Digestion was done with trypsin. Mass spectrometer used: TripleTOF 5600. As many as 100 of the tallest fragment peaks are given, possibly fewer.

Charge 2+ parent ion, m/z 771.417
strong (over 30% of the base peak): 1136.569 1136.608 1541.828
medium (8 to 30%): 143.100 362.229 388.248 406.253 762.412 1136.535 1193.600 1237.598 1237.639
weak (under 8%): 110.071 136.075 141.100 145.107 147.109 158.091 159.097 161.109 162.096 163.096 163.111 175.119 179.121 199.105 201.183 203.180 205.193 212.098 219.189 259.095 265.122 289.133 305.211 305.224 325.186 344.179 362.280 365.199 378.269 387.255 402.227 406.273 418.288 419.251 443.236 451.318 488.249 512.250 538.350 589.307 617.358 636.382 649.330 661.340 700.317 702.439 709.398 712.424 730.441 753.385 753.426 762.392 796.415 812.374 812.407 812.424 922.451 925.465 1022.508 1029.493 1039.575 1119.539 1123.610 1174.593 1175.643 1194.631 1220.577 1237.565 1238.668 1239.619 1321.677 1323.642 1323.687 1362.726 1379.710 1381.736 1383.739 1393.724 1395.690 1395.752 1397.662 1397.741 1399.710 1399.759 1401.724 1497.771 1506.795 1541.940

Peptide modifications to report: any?
Yes, the peptide is modified: an iTRAQ 8-plex tag on the N-terminus.

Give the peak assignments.
175.119 [y1], 419.251 [y3], 649.330 [y5], 812.407 [y6], 925.465 [y7], 1136.569 [y9], 406.253 [b1], 617.358 [b3], 730.441 [b4], 1123.610 [b7], 158.091 [y1-17], 289.133 [y2-17], 1022.508 [y8-17], 1119.539 [y9-17], 712.424 [b4-18], 378.269 [a1], 762.412 [precursor-18^2], 1541.828 [precursor], 325.186 [internal-PNL], 344.179 [internal-TEL], 488.249 [internal-PNLY], 136.075 [imm Y], 305.211 [intact tag]

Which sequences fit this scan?
[+304.2054]-TPNLYTELMR 99%